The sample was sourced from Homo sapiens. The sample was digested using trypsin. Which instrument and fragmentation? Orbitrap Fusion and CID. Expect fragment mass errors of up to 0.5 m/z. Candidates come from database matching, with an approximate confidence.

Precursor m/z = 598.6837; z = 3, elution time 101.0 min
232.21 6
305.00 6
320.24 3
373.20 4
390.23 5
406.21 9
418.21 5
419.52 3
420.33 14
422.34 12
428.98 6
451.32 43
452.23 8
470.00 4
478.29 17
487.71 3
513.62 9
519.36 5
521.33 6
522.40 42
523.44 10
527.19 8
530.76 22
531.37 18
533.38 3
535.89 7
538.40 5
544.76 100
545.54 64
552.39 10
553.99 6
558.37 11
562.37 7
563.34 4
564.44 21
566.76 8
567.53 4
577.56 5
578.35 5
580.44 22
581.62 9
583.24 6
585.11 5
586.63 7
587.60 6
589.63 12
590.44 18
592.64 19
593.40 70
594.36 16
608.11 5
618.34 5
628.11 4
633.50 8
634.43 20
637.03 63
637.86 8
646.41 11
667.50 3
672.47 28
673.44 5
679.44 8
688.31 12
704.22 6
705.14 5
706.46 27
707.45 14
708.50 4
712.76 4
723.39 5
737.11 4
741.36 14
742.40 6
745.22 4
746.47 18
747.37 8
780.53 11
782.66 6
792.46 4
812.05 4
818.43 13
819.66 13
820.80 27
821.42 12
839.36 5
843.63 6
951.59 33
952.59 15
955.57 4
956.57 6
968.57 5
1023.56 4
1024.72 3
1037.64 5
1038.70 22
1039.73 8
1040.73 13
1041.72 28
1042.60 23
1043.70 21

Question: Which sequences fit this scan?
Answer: [+304.2071]-VGVQPAVC[+57.0215]VEK[+304.2071] (prob. 0.99)

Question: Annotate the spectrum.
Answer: 451.32 -> y(1) | 580.44 -> y(2) | 679.44 -> y(3) | 553.99 -> y(7)++ | 667.50 -> y(9)++ | 688.31 -> b(4) | 955.57 -> b(7) | 478.29 -> b(7)++ | 558.37 -> b(8)++ | 672.47 -> b(10)++ | 562.37 -> y(2)-H2O | 821.42 -> y(4)-H2O | 452.23 -> y(1) 13C | 581.62 -> y(2) 13C

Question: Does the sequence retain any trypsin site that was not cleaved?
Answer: No missed cleavages.

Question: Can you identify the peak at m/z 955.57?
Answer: The peak at m/z 955.57 is b(7): the first 7 residues (VGVQPAV), charge 1+.

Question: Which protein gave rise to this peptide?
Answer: MAP7 domain-containing protein 2 (MAP7D2, Q96T17), residues 567 to 577.